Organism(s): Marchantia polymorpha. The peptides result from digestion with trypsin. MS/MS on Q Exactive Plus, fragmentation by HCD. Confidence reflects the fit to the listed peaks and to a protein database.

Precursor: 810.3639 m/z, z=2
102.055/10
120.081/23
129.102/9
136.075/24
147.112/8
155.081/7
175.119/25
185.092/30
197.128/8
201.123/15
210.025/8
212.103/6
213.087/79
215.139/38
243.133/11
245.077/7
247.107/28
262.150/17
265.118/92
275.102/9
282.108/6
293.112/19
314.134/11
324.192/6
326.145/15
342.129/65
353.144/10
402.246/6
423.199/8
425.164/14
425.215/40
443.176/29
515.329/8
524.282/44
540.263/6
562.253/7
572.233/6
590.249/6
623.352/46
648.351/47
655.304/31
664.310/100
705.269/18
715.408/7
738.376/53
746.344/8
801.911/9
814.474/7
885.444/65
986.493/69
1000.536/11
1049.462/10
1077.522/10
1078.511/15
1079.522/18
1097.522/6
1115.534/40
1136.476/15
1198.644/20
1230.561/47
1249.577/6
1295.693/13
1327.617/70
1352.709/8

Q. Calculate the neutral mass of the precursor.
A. The value is 1618.713 Da, the product of (m/z − 1.00728) and 2.

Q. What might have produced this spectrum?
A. EYPDETFDVVYSR - 99%

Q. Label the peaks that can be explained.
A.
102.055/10 a1
120.081/23 imm F
129.102/9 ?
136.075/24 imm Y
147.112/8 ?
155.081/7 ?
175.119/25 y1
185.092/30 int PD-CO
197.128/8 ?
201.123/15 ?
210.025/8 ?
212.103/6 ?
213.087/79 int PD
215.139/38 ?
243.133/11 ?
245.077/7 int DE
247.107/28 ?
262.150/17 y2
265.118/92 a2
275.102/9 b2-H2O
282.108/6 ?
293.112/19 b2
314.134/11 ?
324.192/6 ?
326.145/15 ?
342.129/65 int PDE
353.144/10 ?
402.246/6 ?
423.199/8 ?
425.164/14 ?
425.215/40 y3
443.176/29 int PDET
515.329/8 ?
524.282/44 y4
540.263/6 ?
562.253/7 ?
572.233/6 ?
590.249/6 int PDETF
623.352/46 y5
648.351/47 ?
655.304/31 y11-H2O 2+
664.310/100 y11 2+
705.269/18 int PDETFD
715.408/7 ?
738.376/53 y6
746.344/8 ?
801.911/9 ?
814.474/7 ?
885.444/65 y7
986.493/69 y8
1000.536/11 ?
1049.462/10 ?
1077.522/10 ?
1078.511/15 ?
1079.522/18 ?
1097.522/6 y9-H2O
1115.534/40 y9
1136.476/15 ?
1198.644/20 ?
1230.561/47 y10
1249.577/6 ?
1295.693/13 ?
1327.617/70 y11
1352.709/8 ?

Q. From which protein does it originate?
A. phosphoethanolamine N-methyltransferase (AXG93_4620s1080, A0A176VWV5), residues 358 to 370 (not unique: other genes encoding it, 1).